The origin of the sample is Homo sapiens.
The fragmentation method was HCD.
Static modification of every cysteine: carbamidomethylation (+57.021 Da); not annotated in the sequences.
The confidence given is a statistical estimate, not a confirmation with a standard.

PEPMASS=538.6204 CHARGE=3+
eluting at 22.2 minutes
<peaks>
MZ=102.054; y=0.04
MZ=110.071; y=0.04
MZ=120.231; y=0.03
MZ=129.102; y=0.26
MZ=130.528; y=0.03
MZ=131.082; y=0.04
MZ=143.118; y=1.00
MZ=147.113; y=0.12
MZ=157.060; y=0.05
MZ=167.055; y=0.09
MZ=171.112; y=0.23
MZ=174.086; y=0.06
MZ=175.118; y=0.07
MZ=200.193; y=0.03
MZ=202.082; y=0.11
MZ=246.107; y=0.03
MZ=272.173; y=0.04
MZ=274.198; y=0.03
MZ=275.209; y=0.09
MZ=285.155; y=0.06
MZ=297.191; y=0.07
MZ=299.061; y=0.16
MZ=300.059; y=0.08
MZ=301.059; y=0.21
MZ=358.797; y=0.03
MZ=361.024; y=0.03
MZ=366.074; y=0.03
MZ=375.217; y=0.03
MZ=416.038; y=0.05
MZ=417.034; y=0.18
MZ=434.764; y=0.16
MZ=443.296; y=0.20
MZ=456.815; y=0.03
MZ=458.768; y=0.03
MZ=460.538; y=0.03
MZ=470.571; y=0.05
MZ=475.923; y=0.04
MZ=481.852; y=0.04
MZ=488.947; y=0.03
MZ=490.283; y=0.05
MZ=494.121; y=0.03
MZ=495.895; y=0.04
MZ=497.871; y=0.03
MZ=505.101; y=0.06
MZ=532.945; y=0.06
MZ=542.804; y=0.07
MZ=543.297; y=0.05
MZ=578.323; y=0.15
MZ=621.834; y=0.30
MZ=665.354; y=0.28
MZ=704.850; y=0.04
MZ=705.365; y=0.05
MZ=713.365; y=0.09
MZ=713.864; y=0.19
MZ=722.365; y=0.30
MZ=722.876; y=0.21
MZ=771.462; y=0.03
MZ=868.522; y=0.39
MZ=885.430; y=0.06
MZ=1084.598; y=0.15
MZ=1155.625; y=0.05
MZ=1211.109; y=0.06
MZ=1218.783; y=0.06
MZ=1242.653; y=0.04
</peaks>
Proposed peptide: GLNSSASEPAKEPAKK (very high, 99%)
Modified residues: none; Molecular formula: C68H116N20O25; Theoretical neutral mass: 1612.8420 Da; Bond coverage: 10 of 15; Species: Homo sapiens; Observed mass: 1612.839 Da; Stretches of unproven order: G1-L2, S7-E8, A10-E12, P13-A14
What each peak is: imm. E = 102.054 | y1-H2O = 129.102 | a2 = 143.118 | y1 = 147.113 | b2 = 171.112 | int. NS-CO = 174.086 | int. NS = 202.082 | int. SSA = 246.107 | y2 = 275.209 | b3 = 285.155 | int. PAK = 297.191 | y8++ = 434.764 | y4 = 443.296 | y9-H2O++ = 490.283 | precursor-NH3+++ = 532.945 | y10++ = 542.804 | y11++ = 578.323 | y12++ = 621.834 | y13++ = 665.354 | y14-H2O++ = 713.365 | y14-NH3++ = 713.864 | y14++ = 722.365 | y7 = 771.462 | y8 = 868.522 | y10 = 1084.598 | y11 = 1155.625 | y12 = 1242.653